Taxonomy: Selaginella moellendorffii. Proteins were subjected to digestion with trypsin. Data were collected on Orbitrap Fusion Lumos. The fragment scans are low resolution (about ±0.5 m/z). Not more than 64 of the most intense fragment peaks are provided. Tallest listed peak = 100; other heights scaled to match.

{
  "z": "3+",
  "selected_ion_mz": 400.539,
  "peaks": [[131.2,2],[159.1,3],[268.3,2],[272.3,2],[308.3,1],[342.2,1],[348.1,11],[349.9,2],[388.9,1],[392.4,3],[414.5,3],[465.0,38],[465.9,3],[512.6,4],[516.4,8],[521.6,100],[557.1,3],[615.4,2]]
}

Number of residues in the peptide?
Length: 11 residues.

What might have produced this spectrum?
SAITEEHIGSR (99%)

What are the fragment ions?
* 414.5 = y7 2+
* 465.0 = y8 2+
* 521.6 = y9 2+
* 348.1 = y9 3+
* 557.1 = y10 2+
* 159.1 = b2

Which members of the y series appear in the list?
y7, y8, y9 and y10.

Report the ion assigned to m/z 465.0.
m/z 465.0 corresponds to y8 2+, i.e. the last 8 residues (TEEHIGSR), charge 2+.